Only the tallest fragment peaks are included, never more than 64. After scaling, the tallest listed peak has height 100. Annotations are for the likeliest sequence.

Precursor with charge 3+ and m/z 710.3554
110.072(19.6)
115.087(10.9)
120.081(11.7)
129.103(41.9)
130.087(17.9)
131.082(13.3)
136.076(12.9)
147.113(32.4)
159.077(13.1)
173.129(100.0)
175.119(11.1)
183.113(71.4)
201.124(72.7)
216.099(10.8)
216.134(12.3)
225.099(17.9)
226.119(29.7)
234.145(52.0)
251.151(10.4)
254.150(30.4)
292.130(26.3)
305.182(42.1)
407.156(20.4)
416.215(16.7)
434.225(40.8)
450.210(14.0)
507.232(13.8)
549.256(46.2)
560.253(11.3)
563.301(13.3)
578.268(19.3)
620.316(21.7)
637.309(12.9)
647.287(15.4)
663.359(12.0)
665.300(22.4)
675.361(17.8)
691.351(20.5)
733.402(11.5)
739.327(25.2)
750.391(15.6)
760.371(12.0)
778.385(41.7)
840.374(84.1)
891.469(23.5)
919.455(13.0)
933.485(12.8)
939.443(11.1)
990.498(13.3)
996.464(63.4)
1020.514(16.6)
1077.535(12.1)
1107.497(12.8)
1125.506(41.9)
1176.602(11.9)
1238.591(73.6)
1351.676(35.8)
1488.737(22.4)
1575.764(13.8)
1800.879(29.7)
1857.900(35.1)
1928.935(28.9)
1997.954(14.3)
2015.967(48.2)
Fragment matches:
147.113 y1
234.145 y2
305.182 y3
434.225 y4
549.256 y5
739.327 y6
840.374 y7
939.443 y8
996.464 y9
1125.506 y10
1238.591 y11
1351.676 y12
1488.737 y13
1575.764 y14
1800.879 y16
1857.900 y17
1928.935 y18
2015.967 y19
201.124 b2
778.385 b8
891.469 b9
129.103 y1-H2O
130.087 y1-NH3
216.134 y2-H2O
416.215 y4-H2O
1107.497 y10-H2O
1997.954 y19-H2O
183.113 b2-H2O
254.150 b3-H2O
760.371 b8-H2O
173.129 a2
750.391 a8
131.082 internal SA-CO
159.077 internal SA
216.099 internal QS
225.099 internal SH
226.119 internal PQ
251.151 internal HI
292.130 internal TW[+3.9949]
407.156 internal TW[+3.9949]D
450.210 internal PQSH
563.301 internal PQSHI
110.072 imm. H
Match: ISAGPQSHILEGVTW[+3.9949]DEASK [0.90]
Modified residues: oxidation to kynurenine on W15; Molecular formula: C92H145N25O33; Calculated monoisotopic mass: 2128.0437 Da; Precursor mass error: +0.3 ppm; Backbone bonds with an ion: 18 of 19; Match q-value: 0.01; Measured neutral mass: 2128.044 Da; Order not shown by the fragments: P5-Q6

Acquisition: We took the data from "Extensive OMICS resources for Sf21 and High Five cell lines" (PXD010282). The study covers Spodoptera frugiperda and Trichoplusia ni. Conditions of this sample: strain: Sf21; material: cells; extract: tryptic peptides, high pH reversed-phase prefractionated; method: MaxQuant Andromeda peak list, HCD FTMS. Digestion was done with trypsin. Where isotope peaks gave a fragment's charge, it was converted to its singly charged m/z.